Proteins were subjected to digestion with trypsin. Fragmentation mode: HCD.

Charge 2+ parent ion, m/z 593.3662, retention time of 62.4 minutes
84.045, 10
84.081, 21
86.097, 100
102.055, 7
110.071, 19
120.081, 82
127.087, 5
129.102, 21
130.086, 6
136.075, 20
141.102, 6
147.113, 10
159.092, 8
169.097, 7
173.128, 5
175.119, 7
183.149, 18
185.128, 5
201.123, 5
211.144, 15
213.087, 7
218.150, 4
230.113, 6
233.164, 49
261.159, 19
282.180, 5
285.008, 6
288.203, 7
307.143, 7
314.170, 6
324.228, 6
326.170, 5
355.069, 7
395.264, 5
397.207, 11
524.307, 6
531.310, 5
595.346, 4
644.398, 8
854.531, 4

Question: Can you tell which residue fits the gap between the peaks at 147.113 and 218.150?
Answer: The residue mass of alanine (A) is 71.037, which matches the gap of 71.037.

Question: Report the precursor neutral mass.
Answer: 1184.718 Da; that is (m/z − 1.00728) times 2.

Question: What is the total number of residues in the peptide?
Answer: Its length is 11 residues.

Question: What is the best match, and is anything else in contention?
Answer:
  FIAPILAEIAK, probability 0.99

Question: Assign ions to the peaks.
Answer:
| m/z | ion |
|---|---|
| 86.10 | immonium L/I |
| 120.08 | immonium F |
| 233.16 | a2 |
| 84.08 | immonium K-NH3 |
| 129.10 | y1-H2O |
| 261.16 | b2 |
| 183.15 | PI-CO internal |
| 211.14 | PI internal |
| 84.05 | immonium E-H2O |
| 147.11 | y1 |
| 644.40 | y6 |
| 169.10 | AP internal |
| 102.06 | immonium E |
| 141.10 | AP-CO internal |
| 130.09 | y1-NH3 |
| 324.23 | PIL internal |
| 314.17 | LAE internal |
| 524.31 | PILAE internal |
| 282.18 | IAP internal |
| 395.26 | IAPI internal |
| 201.12 | y2-NH3 |
| 185.13 | IA internal |
| 531.31 | y5 |
| 854.53 | y8 |
| 218.15 | y2 |

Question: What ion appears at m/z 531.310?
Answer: At m/z 531.310 the ion is y5, which denotes the last 5 residues (AEIAK), charge 1+.

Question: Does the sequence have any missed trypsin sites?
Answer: No, none.

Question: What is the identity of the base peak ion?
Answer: mz=86.097; ion=immonium L/I; description=the immonium ion of leucine or isoleucine

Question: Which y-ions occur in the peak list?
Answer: y1, y2, y5, y6 and y8.